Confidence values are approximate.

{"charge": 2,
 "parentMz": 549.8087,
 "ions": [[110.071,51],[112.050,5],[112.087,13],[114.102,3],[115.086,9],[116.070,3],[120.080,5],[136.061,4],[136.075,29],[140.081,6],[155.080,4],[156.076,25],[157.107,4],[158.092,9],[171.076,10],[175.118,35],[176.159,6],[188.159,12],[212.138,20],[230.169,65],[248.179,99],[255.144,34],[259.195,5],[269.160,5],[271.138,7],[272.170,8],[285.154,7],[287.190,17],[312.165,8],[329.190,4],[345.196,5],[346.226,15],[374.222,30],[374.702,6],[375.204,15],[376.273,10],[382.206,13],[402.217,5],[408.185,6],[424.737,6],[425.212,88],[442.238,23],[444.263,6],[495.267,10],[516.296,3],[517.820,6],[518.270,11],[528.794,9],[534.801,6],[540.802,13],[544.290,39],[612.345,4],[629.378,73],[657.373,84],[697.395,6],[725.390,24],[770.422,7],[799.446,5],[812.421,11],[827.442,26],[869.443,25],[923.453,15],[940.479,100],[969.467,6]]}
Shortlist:
#1 (+229.16)-GDIGPTGPR	0.98
Matched intensity: 25%
Cleavages seen: 5 of 8
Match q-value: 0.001
Neutral mass: 1097.603 Da
Order not fixed by the main ion series: I3-T6
Fragment annotation: Imm-R-NH3 (112.09); y1-H2O (157.11); y1-NH3 (158.09); y1 (175.12); tag ion (230.17); y2-NH3 (255.14); a1 (259.20); y2 (272.17); b1 (287.19); y3-NH3 (312.17); y3 (329.19); a2 (374.22); b2 (402.22); parent-H2O²⁺ (540.80); y7 (697.40); b6 (770.42); a7 (799.45); y8 (812.42); b7 (827.44)

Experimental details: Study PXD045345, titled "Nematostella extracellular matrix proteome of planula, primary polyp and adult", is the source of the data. Material from Nematostella vectensis was analysed. The sample: material: decellularized mesoglea (extracellular matrix). Digestion of the proteins employed trypsin. The experiment used Q Exactive as its mass spectrometer.